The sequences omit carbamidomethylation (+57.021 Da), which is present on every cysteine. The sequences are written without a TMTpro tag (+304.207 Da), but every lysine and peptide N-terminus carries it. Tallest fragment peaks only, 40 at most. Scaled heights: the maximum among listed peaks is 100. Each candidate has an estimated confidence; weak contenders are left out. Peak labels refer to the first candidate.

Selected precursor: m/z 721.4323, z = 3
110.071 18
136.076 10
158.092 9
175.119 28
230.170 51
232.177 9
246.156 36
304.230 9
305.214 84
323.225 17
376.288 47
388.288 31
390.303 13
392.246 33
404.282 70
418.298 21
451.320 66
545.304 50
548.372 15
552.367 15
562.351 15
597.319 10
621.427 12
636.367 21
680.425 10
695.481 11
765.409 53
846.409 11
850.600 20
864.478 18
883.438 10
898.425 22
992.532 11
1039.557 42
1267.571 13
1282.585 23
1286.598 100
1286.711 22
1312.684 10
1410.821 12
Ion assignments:
451.32 → y1
621.43 → y3
1312.68 → y9
418.30 → b1
850.60 → b2
1410.82 → b7
864.48 → y5-17
390.30 → a1
136.08 → Imm-Y
305.21 → whole tag
Suggested sequence: LKPYGNEMAVK
Probability: 0.99
Mods: only the fixed ones; Theoretical neutral mass: 2161.2751 Da; Explained intensity: 25%; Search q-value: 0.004; Protein: Adenylosuccinate lyase (Adsl, P54822); Residues: 469-479; Organism: Mus musculus; Precursor neutral mass: 2161.275 Da

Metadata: organism=Mus musculus. Digestion: trypsin. Spectra were acquired on Orbitrap Fusion Lumos.